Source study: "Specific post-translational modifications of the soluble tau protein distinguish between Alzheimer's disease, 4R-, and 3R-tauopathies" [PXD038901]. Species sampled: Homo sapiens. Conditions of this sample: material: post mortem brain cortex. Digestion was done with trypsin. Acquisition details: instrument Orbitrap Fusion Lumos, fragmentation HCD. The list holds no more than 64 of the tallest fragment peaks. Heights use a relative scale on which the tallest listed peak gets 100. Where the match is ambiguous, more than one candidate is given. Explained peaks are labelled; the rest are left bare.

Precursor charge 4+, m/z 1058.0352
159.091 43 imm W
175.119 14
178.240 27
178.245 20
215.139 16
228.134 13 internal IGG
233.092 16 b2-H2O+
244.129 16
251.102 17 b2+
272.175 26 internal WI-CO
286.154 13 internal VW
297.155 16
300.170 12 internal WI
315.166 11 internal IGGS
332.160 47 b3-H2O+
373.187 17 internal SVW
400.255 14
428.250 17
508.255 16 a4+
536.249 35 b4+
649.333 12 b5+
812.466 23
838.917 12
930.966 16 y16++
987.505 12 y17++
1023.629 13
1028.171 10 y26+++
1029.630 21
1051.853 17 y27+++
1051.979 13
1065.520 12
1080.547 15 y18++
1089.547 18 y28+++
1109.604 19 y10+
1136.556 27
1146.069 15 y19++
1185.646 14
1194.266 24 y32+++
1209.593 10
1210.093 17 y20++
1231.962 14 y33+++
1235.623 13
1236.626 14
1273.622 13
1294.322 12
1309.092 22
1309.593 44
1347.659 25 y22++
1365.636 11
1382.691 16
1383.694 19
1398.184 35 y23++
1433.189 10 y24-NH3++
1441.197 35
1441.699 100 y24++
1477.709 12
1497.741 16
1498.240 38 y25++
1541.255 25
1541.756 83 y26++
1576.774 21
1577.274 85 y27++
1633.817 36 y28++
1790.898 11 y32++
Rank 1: YSVWIGGSILASLSTFQQMWISKQ(+0.98)EYDESGPSIVHRK [leaning]
Observed mass: 4228.112 Da